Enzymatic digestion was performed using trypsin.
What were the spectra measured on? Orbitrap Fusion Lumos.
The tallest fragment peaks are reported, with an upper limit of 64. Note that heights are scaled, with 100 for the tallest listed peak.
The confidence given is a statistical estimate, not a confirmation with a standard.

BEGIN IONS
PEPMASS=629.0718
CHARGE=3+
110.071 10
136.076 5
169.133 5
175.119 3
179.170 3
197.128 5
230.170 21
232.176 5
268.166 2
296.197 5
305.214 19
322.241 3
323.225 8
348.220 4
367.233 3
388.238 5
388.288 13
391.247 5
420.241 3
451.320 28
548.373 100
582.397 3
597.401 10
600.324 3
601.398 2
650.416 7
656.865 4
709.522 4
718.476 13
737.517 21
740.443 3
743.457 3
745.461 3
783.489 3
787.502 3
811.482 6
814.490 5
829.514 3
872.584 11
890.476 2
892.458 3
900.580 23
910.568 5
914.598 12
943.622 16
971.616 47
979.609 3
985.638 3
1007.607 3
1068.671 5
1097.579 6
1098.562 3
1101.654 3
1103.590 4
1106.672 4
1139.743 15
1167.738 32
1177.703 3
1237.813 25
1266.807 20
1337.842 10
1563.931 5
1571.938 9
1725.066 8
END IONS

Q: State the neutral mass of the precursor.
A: 1884.194 Da, which is the difference m/z − 1.00728 multiplied by 3.

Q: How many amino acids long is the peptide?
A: Residues: 9.

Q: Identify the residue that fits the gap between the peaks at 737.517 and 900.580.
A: Peak-to-peak difference 163.063; matches tyrosine (Y), residue mass 163.063.

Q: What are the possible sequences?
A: (+304.21)-K(+304.21)YAPVVAPK(+304.21)
Assignment confidence: 90%
Alternatives: -

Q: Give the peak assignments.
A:
- 136.076: imm(Y)
- 169.133: int PV-CO
- 197.128: int PV
- 268.166: int APV
- 296.197: int PVV
- 305.214: cleaved tag
- 367.233: int APVV
- 451.320: y1
- 548.373: y2
- 601.398: y3-H2O
- 709.522: a1
- 718.476: y4
- 737.517: b1
- 872.584: a2
- 900.580: b2
- 914.598: y6
- 943.622: a3
- 971.616: b3
- 985.638: y7
- 1068.671: b4
- 1139.743: a5
- 1167.738: b5
- 1266.807: b6
- 1337.842: b7

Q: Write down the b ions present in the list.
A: b1, b2, b3, b4, b5, b6 and b7.